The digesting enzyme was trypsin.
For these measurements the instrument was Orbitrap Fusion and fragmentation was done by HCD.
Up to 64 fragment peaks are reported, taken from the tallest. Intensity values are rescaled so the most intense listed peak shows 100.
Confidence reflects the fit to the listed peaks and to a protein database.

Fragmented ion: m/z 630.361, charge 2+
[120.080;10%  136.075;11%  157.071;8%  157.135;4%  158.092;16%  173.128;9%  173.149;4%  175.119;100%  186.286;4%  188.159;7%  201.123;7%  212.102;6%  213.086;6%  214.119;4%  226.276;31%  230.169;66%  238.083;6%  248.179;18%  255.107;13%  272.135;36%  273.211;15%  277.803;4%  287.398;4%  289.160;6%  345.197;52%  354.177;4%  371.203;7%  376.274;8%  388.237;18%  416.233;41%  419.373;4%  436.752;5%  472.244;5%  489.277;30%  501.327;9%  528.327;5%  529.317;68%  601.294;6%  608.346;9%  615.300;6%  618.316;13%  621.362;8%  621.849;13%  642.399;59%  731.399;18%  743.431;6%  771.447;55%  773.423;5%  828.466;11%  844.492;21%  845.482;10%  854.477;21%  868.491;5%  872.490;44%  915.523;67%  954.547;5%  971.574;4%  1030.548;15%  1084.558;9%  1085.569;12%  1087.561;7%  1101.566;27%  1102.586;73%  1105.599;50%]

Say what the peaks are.
175.12 (y1), 529.32 (b3), 915.52 (y8), 230.17 (cleaved tag), 642.40 (b4), 771.45 (b5), 345.20 (b1), 872.49 (b6), 416.23 (b2), 272.14 (y2-NH3), 489.28 (y4), 844.49 (y7), 854.48 (b6-H2O), 731.40 (y6), 158.09 (y1-NH3), 621.85 (prec-NH3^2), 618.32 (y5), 173.13 (TV-CO internal), 501.33 (a3), 621.36 (prec-H2O^2), 371.20 (y3-NH3), 201.12 (TV internal), 601.29 (y5-NH3), 289.16 (y2), 472.24 (y4-NH3), 214.12 (VN internal), 971.57 (b7)

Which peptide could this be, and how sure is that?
{"(tmt)-DALLETVNR": 0.99}